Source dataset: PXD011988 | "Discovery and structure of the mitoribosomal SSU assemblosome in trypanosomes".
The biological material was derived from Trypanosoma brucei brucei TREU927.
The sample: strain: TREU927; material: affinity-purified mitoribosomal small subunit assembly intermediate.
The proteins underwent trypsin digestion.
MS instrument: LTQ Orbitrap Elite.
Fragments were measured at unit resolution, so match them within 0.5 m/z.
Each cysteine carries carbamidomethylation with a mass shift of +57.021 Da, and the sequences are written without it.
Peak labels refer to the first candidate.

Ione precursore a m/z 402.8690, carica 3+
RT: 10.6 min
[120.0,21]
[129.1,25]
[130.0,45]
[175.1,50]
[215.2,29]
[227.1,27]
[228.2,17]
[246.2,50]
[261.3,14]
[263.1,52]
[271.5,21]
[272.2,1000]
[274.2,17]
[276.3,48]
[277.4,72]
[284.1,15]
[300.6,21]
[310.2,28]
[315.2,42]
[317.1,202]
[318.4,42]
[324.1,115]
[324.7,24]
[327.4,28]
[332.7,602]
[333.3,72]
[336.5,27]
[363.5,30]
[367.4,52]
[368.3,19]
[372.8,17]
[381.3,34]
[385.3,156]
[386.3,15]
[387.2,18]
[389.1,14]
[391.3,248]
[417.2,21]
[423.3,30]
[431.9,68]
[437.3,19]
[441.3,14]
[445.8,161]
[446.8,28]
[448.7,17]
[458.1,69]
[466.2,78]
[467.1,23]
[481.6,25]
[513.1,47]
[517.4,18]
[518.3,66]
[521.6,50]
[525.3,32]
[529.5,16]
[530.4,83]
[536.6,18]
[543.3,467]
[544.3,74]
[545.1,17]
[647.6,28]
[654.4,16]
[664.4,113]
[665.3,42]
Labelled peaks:
mz,ion
175.1,y1 +R
246.2,y2 +A
317.1,y3 +A
543.3,y5 +PE
272.2,y5²⁺
466.2,y8²⁺ +MEQ
530.4,y9²⁺ +K
276.3,b2 +FK
664.4,b5 +MEQ
332.7,b5²⁺
445.8,b7²⁺ +PE
324.1,b5-H2O²⁺ or b5-NH3²⁺
544.3,y5 iso1
665.3,b5 iso1
Proposed sequence: FKMEQPEAAR (99%)
Modifications: none
Elemental formula: C52H83N15O16S
Precursor mass error: -0.9 ppm
Explained intensity: 62%
Taxon: Trypanosoma brucei
Precursor neutral mass: 1205.585 Da